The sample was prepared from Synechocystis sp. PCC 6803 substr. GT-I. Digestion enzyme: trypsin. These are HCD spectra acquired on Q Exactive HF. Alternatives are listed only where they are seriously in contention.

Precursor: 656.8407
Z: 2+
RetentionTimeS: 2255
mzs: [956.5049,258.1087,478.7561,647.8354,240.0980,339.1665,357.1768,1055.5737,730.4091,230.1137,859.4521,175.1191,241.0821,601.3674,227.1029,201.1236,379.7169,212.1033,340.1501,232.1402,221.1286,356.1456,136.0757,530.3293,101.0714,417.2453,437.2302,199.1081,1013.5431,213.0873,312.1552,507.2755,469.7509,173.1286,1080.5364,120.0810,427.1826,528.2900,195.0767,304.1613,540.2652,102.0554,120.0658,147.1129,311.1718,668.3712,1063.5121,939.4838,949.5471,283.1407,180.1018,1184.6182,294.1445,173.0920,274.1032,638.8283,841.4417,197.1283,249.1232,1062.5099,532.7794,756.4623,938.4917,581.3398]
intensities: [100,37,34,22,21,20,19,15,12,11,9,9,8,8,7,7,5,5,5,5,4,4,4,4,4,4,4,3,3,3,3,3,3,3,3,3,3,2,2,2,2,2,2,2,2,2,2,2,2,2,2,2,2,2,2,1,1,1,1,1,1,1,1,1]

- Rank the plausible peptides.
  1. QEVPEEALIER, very strong, 99%

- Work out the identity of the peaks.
  101.0714: a1
102.0554: imm. E
175.1191: y1
197.1283: internal-VP
199.1081: internal-PE-CO
227.1029: internal-PE
230.1137: a2
240.0980: b2-H2O
241.0821: b2-NH3
258.1087: b2
304.1613: y2
339.1665: b3-H2O
340.1501: b3-NH3
356.1456: internal-PEE
357.1768: b3
417.2453: y3
427.1826: internal-PEEA
469.7509: y8-H2O(2+)
478.7561: y8(2+)
528.2900: y9(2+)
530.3293: y4
540.2652: internal-PEEAL
601.3674: y5
647.8354: p-H2O(2+)
730.4091: y6
841.4417: y7-H2O
859.4521: y7
938.4917: y8-H2O
939.4838: y8-NH3
956.5049: y8
1055.5737: y9
1184.6182: y10

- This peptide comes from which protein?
  Slr0209 protein (slr0209, Q55782), residues 40 to 50.